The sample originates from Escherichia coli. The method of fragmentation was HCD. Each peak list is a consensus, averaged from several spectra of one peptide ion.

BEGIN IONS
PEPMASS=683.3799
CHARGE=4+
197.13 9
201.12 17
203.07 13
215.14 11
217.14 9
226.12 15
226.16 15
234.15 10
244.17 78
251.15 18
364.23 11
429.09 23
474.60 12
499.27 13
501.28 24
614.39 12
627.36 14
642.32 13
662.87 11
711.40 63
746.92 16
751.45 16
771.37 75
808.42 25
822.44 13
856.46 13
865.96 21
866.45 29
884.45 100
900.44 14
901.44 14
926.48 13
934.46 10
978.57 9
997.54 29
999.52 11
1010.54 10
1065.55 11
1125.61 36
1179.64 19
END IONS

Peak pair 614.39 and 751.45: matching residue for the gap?
The gap amounts to 137.06; the matching residue is histidine (H) at residue mass 137.06.

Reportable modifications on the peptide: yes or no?
Nope.

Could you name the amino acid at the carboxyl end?
Lysine, i.e. K.

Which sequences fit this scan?
- HLIYDEILQLAPAGAFNLHGSLLPK (0.99)

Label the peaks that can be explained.
201.12 int(SL) | 226.12 int(PAG) | 226.16 y(2)-H2O | 244.17 y(2) | 251.15 b(2) | 364.23 b(3) | 474.60 y(14)+++ | 499.27 b(8)++ | 614.39 y(6) | 627.36 y(12)++ | 642.32 b(5) | 662.87 y(13)++ | 711.40 y(14)++ | 746.92 y(15)++ | 751.45 y(7) | 771.37 b(6) | 856.46 a(7) | 866.45 b(7)-H2O | 884.45 b(7) | 978.57 y(9) | 997.54 b(8)

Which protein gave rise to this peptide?
Bifunctional polymyxin resistance protein ArnA (arnA, P77398), residues 86 to 110.

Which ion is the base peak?
It is b(7) at m/z 884.45: the first 7 residues (HLIYDEI), charge 1+.

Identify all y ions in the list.
y2, y6, y7, y9, y12, y13, y14 and y15.